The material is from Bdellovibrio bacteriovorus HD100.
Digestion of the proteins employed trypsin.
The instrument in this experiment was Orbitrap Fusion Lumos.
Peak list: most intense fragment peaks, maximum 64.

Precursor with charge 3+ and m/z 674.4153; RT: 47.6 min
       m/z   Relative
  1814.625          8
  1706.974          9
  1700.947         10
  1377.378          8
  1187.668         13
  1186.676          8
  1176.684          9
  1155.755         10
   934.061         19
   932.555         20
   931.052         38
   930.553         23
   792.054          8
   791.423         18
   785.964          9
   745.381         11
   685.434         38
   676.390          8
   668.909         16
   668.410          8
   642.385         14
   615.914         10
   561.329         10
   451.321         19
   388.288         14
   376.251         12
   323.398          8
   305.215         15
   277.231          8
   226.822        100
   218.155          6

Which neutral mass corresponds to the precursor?
2020.224 Da, from (m/z − 1.00728) × 3.

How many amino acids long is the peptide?
A total of 10 residues.

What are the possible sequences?
  [TMTpro]-ASNVDLK[TMTpro]PHK[TMTpro] [confident]

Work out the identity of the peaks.
y1 451.321 | y3 685.434 | y5 2+ 615.914 | b1 376.251 | b4 676.390 | b5 791.423 | b7 2+ 668.909 | b9 2+ 785.964 | p-H2O 3+ 668.410 | cleaved tag 305.215

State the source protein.
Homogentisate 1,2-dioxygenase (hmgA, Q6MIH3), residues 389 to 398.

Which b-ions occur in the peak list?
b1, b4, b5, b7 and b9.

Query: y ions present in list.
y1, y3 and y5.

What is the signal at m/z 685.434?
That's y3 at m/z 685.434, in other words the last 3 residues (PHK), charge 1+.